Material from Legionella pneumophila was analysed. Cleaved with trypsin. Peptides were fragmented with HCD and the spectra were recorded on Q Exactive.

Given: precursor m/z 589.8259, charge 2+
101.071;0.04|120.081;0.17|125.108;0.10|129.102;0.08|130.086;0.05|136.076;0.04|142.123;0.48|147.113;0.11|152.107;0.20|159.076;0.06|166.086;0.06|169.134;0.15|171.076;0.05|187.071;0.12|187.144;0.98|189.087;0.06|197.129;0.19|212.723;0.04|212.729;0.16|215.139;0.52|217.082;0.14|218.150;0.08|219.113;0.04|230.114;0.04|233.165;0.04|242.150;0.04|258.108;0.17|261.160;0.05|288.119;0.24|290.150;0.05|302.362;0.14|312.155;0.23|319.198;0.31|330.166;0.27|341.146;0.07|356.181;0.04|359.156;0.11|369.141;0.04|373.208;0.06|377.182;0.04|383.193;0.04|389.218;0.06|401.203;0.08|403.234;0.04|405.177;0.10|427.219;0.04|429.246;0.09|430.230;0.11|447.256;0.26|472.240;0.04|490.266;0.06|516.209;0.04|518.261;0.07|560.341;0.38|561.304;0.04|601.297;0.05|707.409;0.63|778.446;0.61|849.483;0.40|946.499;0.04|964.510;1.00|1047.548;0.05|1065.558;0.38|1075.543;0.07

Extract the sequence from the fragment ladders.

The precursor ion (m/z 589.8259, charge 2+) has a neutral mass of 1177.637 Da.

The y-ion series, read from the C-terminus, with a start of 19.018 (water plus a proton):
y1 147.113: +128.095 = K
y2 218.150: +71.037 = A
y3 319.198: +101.048 = T
y4 447.256: +128.058 = Q
y5 560.341: +113.085 = L/I
y6 707.409: +147.068 = F
y7 778.446: +71.037 = A
y8 849.483: +71.037 = A
y9 964.510: +115.027 = D
y10 1065.558: +101.048 = T
How far from the last y ion to MH+? 113.09 = L/I

b ladder, starting at 1.007 for a proton, read from the N-terminus:
b2 215.139: +214.132 = a gap that may be L/I + T (this step gives no order)
b3 330.166: +115.027 = D
b4 401.203: +71.037 = A
b5 472.240: +71.037 = A

Spectrum assigned to LTDAAFLQTAK (calc. 1177.634 Da). Caveat: nothing in these steps tells L from I.

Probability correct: 99%
Peak labels: 101.071 Q immonium | 120.081 F immonium | 129.102 y(1)-H2O | 130.086 y(1)-NH3 | 147.113 y(1) | 159.076 int. DA-CO | 187.071 int. DA | 187.144 a(2) | 189.087 int. TD-CO | 197.129 b(2)-H2O | 215.139 b(2) | 217.082 int. TD | 218.150 y(2) | 219.113 int. AF | 230.114 int. QT | 233.165 int. FL-CO | 242.150 int. LQ | 258.108 int. DAA | 261.160 int. FL | 288.119 int. TDA | 290.150 int. AAF | 312.155 b(3)-H2O | 319.198 y(3) | 330.166 b(3) | 359.156 int. TDAA | 373.208 a(4) | 383.193 b(4)-H2O | 389.218 int. FLQ | 401.203 b(4) | 403.234 int. AAFL | 405.177 int. DAAF | 429.246 y(4)-H2O | 430.230 y(4)-NH3 | 447.256 y(4) | 472.240 b(5) | 490.266 int. FLQT | 560.341 y(5) | 601.297 b(6)-H2O | 707.409 y(6) | 778.446 y(7) | 849.483 y(8) | 946.499 y(9)-H2O | 964.510 y(9) | 1047.548 y(10)-H2O | 1065.558 y(10)